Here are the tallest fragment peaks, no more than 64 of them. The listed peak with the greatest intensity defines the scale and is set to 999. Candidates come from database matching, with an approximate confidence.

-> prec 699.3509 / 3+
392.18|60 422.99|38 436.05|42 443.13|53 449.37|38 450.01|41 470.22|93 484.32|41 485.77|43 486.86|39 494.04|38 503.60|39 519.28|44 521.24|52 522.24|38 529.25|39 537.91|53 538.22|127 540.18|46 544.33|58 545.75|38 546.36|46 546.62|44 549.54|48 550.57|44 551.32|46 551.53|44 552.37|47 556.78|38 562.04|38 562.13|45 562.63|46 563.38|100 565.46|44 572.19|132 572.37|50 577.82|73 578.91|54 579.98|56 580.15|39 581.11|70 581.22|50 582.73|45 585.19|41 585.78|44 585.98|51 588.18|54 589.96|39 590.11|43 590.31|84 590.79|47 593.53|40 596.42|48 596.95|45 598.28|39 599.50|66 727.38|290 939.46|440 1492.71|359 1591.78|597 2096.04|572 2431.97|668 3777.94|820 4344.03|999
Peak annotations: b3 392.18, y5 519.28, y6 590.31, y7 727.38, y9 939.46, y14 1492.71, y15 1591.78, p 2096.04
Match: IDYIVVSHTEPDHAGSVEK
Match confidence: 90%
Modifications: none | Theoretical neutral mass: 2095.0222 Da | Precursor mass error: +4.1 ppm | Intensity explained: 32% | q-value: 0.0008 | Protein: Oxidoreductase (CD630_16230, Q186H7) | Protein positions: 76-94 | Order not fixed by the main ion series: I1-Y3, V6-E10, P11-D12, G15-K19

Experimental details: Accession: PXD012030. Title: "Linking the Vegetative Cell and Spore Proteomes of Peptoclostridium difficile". The sample was taken from Clostridioides difficile 630. The sample: strain: 630; method: 15N metabolic labelling; ZIC-HILIC fractionation; nanoLC FT-ICR MS/MS. Enzyme: trypsin.